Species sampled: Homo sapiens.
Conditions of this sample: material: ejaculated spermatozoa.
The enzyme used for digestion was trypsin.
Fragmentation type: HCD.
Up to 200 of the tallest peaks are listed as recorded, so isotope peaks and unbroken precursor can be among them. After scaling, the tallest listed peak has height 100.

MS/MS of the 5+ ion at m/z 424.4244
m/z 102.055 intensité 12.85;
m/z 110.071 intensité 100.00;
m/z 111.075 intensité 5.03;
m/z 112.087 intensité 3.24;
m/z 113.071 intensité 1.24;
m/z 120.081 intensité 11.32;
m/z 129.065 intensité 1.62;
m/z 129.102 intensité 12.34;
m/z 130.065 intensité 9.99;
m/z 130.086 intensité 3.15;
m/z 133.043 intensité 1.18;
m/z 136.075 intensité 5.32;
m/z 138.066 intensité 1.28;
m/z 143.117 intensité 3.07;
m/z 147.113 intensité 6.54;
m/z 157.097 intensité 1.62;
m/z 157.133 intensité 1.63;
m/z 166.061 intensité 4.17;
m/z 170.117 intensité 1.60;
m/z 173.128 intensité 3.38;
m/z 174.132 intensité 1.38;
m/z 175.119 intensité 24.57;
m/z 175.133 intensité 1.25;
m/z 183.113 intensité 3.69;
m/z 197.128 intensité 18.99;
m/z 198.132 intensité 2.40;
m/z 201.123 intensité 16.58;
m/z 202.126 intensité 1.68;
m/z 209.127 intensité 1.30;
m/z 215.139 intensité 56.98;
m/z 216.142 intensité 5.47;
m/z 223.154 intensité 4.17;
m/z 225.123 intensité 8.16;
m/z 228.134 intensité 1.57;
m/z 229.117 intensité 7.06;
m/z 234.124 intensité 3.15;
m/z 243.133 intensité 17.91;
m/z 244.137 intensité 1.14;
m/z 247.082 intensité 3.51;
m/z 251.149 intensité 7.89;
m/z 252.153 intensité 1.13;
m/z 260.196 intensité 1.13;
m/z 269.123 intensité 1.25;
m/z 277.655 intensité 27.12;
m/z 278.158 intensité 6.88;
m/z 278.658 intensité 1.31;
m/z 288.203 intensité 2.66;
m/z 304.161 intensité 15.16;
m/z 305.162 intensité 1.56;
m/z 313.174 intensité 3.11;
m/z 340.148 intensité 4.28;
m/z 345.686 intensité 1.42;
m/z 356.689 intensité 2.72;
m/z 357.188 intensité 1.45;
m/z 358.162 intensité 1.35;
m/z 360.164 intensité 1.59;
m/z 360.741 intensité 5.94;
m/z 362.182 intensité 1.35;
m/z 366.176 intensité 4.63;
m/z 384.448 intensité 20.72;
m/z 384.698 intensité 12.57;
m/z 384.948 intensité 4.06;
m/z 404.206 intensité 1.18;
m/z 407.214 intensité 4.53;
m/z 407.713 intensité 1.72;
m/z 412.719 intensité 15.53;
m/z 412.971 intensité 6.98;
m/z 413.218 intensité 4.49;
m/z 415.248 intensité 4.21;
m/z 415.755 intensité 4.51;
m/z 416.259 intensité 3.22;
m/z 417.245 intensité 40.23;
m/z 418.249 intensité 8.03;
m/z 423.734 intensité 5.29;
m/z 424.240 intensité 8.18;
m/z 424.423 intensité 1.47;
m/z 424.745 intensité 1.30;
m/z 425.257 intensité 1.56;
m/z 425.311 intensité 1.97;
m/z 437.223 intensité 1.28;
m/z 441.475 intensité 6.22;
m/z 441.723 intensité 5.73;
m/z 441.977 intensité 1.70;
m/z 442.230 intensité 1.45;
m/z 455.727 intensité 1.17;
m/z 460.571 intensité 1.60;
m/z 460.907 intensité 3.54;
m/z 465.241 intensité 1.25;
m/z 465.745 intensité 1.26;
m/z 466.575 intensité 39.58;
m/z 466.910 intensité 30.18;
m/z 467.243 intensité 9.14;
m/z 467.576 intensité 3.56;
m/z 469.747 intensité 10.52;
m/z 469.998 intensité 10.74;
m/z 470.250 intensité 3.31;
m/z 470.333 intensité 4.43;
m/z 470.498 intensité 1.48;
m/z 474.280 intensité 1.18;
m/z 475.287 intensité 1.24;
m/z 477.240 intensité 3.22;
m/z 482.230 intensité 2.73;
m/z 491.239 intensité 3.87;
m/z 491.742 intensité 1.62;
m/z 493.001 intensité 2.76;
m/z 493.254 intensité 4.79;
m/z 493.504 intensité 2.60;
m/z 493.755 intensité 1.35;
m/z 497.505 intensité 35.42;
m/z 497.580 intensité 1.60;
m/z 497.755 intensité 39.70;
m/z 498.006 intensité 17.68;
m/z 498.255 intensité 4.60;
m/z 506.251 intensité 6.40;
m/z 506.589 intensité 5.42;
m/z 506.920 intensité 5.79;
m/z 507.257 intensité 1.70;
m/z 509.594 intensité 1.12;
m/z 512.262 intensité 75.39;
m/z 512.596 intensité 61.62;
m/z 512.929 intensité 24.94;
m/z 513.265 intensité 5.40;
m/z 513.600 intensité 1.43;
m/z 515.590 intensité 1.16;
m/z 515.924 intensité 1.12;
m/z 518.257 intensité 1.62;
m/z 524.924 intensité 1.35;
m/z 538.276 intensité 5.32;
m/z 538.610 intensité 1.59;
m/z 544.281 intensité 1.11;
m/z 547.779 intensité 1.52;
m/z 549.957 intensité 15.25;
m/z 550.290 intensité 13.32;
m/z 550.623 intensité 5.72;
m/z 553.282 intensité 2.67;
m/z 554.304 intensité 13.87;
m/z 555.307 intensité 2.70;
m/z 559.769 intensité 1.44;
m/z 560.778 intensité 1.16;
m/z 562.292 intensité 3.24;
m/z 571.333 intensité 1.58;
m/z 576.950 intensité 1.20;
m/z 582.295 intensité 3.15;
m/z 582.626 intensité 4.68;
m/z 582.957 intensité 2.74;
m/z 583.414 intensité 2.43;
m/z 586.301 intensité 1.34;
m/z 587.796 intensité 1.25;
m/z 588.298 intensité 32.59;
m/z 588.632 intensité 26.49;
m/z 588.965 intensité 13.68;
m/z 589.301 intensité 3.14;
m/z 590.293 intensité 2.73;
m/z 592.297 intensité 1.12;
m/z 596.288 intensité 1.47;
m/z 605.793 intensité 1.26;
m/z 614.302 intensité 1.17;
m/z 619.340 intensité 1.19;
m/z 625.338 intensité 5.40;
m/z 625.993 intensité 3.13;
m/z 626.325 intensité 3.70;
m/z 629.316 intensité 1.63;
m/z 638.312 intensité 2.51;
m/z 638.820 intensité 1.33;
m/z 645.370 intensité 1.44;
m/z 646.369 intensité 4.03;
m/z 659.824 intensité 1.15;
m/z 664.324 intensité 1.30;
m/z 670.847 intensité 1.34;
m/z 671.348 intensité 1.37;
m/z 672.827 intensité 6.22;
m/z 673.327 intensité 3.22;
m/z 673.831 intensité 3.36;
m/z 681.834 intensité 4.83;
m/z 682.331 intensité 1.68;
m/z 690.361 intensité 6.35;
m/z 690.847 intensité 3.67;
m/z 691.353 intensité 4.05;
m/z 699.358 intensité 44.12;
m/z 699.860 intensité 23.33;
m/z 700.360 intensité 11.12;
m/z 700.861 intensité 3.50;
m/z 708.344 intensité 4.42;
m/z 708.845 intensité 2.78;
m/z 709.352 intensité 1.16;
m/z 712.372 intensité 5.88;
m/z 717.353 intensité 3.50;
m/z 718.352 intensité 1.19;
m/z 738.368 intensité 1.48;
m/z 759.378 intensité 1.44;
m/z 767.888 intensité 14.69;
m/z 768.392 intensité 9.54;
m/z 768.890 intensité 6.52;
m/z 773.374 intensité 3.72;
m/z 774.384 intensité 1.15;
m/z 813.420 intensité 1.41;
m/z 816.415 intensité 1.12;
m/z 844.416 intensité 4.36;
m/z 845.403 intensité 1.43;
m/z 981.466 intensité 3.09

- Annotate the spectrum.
  175.119 = y1 +R, 304.161 = y2 +E, 417.245 = y3 +I, 209.127 = y3(2+), 554.304 = y4 +H, 277.655 = y4(2+), 625.338 = y5 +A, 313.174 = y5(2+), 712.372 = y6 +S, 356.689 = y6(2+), 813.420 = y7 +T, 407.214 = y7(2+), 614.302 = y10(2+) +REE, 670.847 = y11(2+) +L, 699.358 = y12(2+) +G, 466.575 = y12(3+), 767.888 = y13(2+) +H, 512.262 = y13(3+), 549.957 = y14(3+) +L, 588.298 = y15(3+) +D, 625.993 = y16(3+) +L, 243.133 = b2 +LE, 605.793 = y10-17(2+), 690.847 = y12-17(2+), 759.378 = y13-17(2+), 225.123 = b2-18, 215.139 = a2, 424.423 = prec(5+), 201.123 = int(LD-28), 223.154 = int(LH-28), 229.117 = int(LD), 251.149 = int(LH), 340.148 = int(ELD-18), 358.162 = int(ELD), 366.176 = int(DLH), 102.055 = imm E, 110.071 = imm H, 112.087 = imm R-17, 111.075 = imm H 13C, 202.126 = int(LD-28) 13C, 216.142 = a2 13C, 244.137 = b2 13C, 252.153 = int(LH) 13C, 278.158 = y4(2+) 13C, 278.658 = y4(2+) 13C2, 305.162 = y2 13C, 357.188 = y6(2+) 13C, 407.713 = y7(2+) 13C, 418.249 = y3 13C, 466.910 = y12(3+) 13C, 467.243 = y12(3+) 13C2, 467.576 = y12(3+) 13C3, 512.596 = y13(3+) 13C, 512.929 = y13(3+) 13C2, 513.265 = y13(3+) 13C3, 550.290 = y14(3+) 13C, 550.623 = y14(3+) 13C2, 555.307 = y4 13C, 588.632 = y15(3+) 13C, 588.965 = y15(3+) 13C2, 589.301 = y15(3+) 13C3, 626.325 = y16(3+) 13C, 671.348 = y11(2+) 13C, 691.353 = y12-17(2+) 13C, 699.860 = y12(2+) 13C, 700.360 = y12(2+) 13C2, 700.861 = y12(2+) 13C3, 768.392 = y13(2+) 13C, 768.890 = y13(2+) 13C2

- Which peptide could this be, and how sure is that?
  LELDLHGLREETSAHIER
Reliability: almost certain, 99%
Lower-ranked matches: nothing close

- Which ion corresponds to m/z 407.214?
  mz=407.214; ion=y7(2+); description=the last 7 residues (TSAHIER), charge 2+

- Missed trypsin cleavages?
  1 (after R9).

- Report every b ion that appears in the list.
  b2.

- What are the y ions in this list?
  y1, y2, y3, y4, y5, y6, y7, y10, y11, y12, y13, y14, y15 and y16.